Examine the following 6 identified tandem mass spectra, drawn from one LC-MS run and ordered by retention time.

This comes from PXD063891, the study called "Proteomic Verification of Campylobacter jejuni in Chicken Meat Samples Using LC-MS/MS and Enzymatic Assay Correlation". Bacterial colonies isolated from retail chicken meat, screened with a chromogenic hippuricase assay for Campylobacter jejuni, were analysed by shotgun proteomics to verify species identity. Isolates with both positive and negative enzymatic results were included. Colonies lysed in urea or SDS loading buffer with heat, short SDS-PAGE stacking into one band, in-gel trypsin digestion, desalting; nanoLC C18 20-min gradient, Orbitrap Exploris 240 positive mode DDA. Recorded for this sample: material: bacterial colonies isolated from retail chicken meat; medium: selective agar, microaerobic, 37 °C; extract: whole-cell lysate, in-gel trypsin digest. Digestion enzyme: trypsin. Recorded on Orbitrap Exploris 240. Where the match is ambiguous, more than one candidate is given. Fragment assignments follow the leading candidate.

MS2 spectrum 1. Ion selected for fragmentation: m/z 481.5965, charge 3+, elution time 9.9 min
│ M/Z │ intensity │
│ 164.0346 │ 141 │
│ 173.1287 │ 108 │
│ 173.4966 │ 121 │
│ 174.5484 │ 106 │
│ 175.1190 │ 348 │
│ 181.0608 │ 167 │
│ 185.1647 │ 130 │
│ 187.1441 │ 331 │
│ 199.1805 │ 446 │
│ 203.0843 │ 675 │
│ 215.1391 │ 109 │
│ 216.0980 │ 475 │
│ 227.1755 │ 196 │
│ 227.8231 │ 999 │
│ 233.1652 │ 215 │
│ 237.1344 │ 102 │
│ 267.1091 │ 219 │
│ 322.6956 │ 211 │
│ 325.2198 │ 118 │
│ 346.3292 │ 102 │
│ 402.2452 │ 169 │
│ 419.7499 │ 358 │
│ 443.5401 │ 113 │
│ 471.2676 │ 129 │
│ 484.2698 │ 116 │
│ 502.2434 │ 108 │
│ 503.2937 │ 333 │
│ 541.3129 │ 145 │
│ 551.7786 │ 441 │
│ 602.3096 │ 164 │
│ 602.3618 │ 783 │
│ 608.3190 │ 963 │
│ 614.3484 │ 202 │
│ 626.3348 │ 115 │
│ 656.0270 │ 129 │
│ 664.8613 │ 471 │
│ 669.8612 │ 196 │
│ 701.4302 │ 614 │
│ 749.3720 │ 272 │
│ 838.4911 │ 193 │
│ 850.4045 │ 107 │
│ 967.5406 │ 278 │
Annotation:
- 175.12: y1
- 402.25: y3
- 503.29: y4
- 602.36: y5
- 701.43: y6
- 838.49: y7
- 419.75: y7²⁺
- 967.54: y8
- 484.27: y8²⁺
- 614.35: y10²⁺
- 216.10: b2
- 669.86: y11-NH3²⁺
Top candidate: SQFIEHVVTINR (very strong)
Intensity explained: 35%
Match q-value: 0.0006
Measured neutral mass: 1441.768 Da

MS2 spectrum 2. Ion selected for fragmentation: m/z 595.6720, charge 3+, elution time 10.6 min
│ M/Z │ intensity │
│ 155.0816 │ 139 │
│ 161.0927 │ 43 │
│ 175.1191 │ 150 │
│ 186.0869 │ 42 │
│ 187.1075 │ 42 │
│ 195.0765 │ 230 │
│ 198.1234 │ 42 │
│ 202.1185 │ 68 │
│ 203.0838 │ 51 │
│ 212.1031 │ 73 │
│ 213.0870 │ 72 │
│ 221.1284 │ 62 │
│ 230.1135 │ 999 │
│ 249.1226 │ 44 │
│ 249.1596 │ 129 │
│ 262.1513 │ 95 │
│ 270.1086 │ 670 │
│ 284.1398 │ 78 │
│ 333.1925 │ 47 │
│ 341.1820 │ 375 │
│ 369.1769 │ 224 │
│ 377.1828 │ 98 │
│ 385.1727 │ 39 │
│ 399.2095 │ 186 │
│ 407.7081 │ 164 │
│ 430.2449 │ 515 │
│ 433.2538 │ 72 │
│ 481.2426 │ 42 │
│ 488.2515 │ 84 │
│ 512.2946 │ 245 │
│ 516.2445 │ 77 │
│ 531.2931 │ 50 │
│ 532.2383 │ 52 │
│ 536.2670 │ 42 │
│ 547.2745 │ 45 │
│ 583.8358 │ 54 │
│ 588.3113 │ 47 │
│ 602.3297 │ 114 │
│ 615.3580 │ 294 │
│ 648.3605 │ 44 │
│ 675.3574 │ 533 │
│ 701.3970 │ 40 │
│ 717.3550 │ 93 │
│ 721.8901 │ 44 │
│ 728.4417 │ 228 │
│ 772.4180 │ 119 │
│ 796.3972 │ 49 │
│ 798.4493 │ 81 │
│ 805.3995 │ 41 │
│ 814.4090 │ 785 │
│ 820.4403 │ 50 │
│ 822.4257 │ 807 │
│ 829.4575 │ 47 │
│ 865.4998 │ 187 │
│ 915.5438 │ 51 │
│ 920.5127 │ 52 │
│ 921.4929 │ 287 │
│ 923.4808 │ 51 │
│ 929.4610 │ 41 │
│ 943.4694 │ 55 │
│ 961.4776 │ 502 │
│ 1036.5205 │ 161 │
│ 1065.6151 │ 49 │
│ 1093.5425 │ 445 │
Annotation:
- 175.12: y1
- 615.36: y6
- 728.44: y7
- 865.50: y8
- 433.25: y8²⁺
- 1065.62: y10
- 583.84: y11²⁺
- 648.36: y12²⁺
- 721.89: y13²⁺
- 772.42: y14²⁺
- 920.51: b8
- 820.44: y15-NH3²⁺
Top candidate: KLTFETSLHLGNGIVR (strong)
Intensity explained: 13%
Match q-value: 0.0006
Measured neutral mass: 1783.994 Da
Probably co-isolated: TQFPDATPWK (2+), giving b2 230.11, y2 333.19, b3 377.18, y3 430.24, y4 531.29, y5 602.33, y6 717.36, y7 814.41, y8 961.48

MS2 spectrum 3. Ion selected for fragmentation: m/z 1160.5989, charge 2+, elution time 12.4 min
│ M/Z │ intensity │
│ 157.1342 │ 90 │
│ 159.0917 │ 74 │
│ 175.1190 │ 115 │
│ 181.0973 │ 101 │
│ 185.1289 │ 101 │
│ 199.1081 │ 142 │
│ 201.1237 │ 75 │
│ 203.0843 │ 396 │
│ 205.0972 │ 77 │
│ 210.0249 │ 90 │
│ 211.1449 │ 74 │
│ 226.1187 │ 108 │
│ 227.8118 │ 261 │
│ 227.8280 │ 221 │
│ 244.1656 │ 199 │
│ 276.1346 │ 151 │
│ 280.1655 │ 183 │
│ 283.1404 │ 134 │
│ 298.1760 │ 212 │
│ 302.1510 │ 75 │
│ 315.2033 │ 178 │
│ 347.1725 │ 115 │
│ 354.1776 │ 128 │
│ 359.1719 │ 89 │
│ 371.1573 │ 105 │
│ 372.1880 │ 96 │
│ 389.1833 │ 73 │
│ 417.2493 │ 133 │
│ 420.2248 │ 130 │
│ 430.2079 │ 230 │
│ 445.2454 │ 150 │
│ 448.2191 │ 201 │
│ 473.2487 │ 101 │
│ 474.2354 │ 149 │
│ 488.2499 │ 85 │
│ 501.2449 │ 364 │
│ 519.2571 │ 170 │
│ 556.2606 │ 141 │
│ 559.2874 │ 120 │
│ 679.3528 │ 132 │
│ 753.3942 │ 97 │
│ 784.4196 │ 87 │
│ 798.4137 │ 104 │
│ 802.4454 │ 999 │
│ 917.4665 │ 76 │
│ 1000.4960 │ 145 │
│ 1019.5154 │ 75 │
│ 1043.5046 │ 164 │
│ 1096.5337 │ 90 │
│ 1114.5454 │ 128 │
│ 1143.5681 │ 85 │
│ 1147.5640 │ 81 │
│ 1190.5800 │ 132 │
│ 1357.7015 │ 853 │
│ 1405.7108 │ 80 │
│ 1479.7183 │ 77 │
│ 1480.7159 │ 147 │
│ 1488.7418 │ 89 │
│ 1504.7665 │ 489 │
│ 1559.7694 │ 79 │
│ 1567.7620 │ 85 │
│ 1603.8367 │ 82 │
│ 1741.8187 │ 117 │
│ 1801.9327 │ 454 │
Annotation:
- 244.17: y2
- 315.20: y3
- 802.45: y7
- 917.47: y8
- 1147.56: y10
- 1357.70: y12
- 679.35: y12²⁺
- 1504.77: y13
- 1603.84: y14
- 1801.93: y16
- 448.22: b5
- 519.26: b6
- 298.18: y3-NH3
- 302.15: b3-H2O
- 359.17: b4-H2O
- 430.21: b5-H2O
- 501.24: b6-H2O
- 798.41: b9-H2O
- 420.22: a5
- 181.10: internal PT-H2O
- 199.11: internal PT
- 201.12: internal TV
- 205.10: internal FG
- 211.14: internal PL
- 226.12: internal PQ
- 276.13: internal AFG
- 347.17: internal AFGA
- 389.18: internal PQY
- 445.25: internal PTVF
- 488.25: internal PQYV
- 556.26: internal PLETD
- 559.29: internal PQYVA
Top candidate: TAFGAAPTVFPLETDPQYVAPK (strong)
Intensity explained: 62%
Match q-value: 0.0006
Measured neutral mass: 2319.183 Da

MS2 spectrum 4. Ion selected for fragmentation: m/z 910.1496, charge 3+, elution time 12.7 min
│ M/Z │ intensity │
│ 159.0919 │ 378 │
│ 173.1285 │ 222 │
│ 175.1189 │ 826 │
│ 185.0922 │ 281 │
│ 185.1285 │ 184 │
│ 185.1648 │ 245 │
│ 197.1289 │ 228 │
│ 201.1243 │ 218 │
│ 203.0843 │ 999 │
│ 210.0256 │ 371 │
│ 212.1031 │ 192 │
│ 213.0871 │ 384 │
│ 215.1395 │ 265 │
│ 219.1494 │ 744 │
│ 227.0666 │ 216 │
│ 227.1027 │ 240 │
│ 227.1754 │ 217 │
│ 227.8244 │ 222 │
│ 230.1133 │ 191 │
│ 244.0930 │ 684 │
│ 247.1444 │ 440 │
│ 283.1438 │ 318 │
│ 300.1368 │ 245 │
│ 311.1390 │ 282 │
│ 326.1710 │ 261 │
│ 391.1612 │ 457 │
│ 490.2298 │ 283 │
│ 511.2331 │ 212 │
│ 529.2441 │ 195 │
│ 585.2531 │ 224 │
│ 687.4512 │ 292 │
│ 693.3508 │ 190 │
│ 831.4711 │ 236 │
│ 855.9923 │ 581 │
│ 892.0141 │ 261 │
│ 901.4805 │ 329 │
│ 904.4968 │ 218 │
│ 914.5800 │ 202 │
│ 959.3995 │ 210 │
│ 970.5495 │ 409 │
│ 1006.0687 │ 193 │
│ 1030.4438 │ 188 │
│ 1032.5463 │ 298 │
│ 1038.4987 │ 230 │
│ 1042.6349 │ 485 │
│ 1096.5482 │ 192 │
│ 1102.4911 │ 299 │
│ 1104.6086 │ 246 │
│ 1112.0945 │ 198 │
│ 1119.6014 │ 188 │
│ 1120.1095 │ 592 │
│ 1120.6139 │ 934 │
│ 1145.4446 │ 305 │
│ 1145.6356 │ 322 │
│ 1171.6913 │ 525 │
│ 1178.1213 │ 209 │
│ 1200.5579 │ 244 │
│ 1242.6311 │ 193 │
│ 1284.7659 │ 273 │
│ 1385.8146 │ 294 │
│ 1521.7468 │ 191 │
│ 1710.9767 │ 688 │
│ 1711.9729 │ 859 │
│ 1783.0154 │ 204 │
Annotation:
- 175.12: y1
- 687.45: y6
- 914.58: y8
- 1042.63: y9
- 1171.69: y10
- 1284.77: y11
- 1385.81: y12
- 1710.98: y15
- 855.99: y15²⁺
- 970.55: y18²⁺
- 1006.07: y19²⁺
- 1120.11: y21²⁺
- 247.14: b2
- 490.23: b4
- 219.15: a2
- 212.10: internal AGT-H2O
- 230.11: internal AGT
- 300.14: internal PMA
- 326.17: internal PDL
- 391.16: internal FQD
- 529.24: internal PMAGTA
- 1120.61: y21²⁺ isotope
- 1711.97: y15 isotope
Top candidate: VFQDPMAGTAPDLTIEQNLSLALKR (very strong)
Intensity explained: 47%
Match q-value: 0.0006
Measured neutral mass: 2727.427 Da

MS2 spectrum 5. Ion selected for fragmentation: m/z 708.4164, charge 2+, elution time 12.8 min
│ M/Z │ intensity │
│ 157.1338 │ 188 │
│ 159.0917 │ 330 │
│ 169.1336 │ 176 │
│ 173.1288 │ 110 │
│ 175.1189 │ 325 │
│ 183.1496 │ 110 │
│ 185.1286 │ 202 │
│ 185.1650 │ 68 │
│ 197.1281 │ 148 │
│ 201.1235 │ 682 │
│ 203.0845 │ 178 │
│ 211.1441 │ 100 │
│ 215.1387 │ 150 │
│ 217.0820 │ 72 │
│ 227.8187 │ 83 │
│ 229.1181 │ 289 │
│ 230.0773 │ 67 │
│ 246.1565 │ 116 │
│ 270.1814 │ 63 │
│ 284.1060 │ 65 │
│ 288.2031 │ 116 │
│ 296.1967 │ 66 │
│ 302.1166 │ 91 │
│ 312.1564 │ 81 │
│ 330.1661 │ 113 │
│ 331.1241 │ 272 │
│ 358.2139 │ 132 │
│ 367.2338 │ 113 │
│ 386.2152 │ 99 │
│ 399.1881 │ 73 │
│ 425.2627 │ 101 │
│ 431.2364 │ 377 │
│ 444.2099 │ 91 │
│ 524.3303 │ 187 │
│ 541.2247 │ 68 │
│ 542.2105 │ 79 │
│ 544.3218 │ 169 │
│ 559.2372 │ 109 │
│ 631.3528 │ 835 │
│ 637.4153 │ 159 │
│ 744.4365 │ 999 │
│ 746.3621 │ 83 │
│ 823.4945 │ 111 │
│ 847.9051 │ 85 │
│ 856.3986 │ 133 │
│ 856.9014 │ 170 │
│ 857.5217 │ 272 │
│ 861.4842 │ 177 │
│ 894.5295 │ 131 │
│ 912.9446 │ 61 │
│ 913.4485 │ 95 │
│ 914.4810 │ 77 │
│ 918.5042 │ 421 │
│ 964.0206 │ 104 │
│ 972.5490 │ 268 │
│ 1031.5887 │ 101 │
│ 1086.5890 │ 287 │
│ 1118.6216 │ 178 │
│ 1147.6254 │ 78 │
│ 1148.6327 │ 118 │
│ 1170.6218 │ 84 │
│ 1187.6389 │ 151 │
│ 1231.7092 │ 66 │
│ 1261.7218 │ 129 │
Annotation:
- 175.12: y1
- 861.48: y7
- 918.50: y8
- 1031.59: y9
- 1118.62: y10
- 1231.71: y11
- 185.13: b2
- 367.23: b4-H2O
- 157.13: a2
Top candidate: ALLSLGPEALIYR (very strong)
Intensity explained: 16%
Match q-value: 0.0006
Measured neutral mass: 1414.818 Da

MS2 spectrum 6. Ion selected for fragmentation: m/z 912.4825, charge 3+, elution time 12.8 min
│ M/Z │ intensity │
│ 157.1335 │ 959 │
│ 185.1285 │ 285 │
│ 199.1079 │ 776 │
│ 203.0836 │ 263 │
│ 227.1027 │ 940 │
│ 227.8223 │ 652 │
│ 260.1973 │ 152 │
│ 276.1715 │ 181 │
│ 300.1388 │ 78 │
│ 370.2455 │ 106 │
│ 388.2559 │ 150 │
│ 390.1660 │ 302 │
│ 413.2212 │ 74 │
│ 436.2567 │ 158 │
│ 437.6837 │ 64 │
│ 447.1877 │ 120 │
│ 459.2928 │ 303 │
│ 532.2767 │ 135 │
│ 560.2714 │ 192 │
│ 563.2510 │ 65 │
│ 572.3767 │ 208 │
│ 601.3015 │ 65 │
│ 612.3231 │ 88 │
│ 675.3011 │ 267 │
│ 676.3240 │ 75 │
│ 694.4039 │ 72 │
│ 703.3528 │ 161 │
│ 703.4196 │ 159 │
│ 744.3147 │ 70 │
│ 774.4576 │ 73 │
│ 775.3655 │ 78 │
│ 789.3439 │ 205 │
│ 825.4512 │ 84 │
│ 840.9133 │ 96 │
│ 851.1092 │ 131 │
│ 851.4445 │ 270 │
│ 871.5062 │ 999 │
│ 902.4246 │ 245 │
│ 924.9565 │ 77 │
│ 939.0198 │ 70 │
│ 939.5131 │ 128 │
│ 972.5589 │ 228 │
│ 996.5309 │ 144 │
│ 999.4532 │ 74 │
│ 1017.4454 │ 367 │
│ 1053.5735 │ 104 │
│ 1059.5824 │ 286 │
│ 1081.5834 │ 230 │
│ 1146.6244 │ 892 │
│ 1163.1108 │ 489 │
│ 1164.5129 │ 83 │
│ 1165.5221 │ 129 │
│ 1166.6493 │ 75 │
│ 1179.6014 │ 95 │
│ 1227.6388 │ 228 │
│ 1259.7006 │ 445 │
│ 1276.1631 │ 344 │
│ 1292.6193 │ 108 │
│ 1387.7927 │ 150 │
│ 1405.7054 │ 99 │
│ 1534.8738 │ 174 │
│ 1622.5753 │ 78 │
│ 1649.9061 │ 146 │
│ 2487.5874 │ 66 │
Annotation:
- 260.20: y2
- 388.26: y3
- 459.29: y4
- 572.38: y5
- 703.42: y6
- 774.46: y7
- 871.51: y8
- 436.26: y8²⁺
- 972.56: y9
- 1059.58: y10
- 1146.62: y11
- 1259.70: y12
- 1387.79: y13
- 694.40: y13²⁺
- 1534.87: y14
- 1649.91: y15
- 825.45: y15²⁺
- 939.02: y17²⁺
- 996.53: y18²⁺
- 1081.58: y20²⁺
- 1163.11: y21²⁺
- 1227.64: y22²⁺
- 1276.16: y23²⁺
- 851.11: y23³⁺
- 185.13: b2
- 370.25: y3-H2O
- 157.13: a2
- 199.11: internal TP
- 203.08: internal AM
- 227.10: internal PE
- 276.17: internal FK
- 300.14: internal PAM
- 390.17: internal PEY
- 413.22: internal PAML
- 447.19: internal PEYG
- 560.27: internal PEYGL
- 612.32: internal PAMLAQ
- 675.30: internal PEYGLD
- 851.44: y23³⁺ isotope
- 939.51: y17²⁺ isotope
Top candidate: AIPEYGLDNIDFKISSTPAMLAQLK (very strong)
Intensity explained: 78%
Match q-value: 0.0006
Measured neutral mass: 2734.426 Da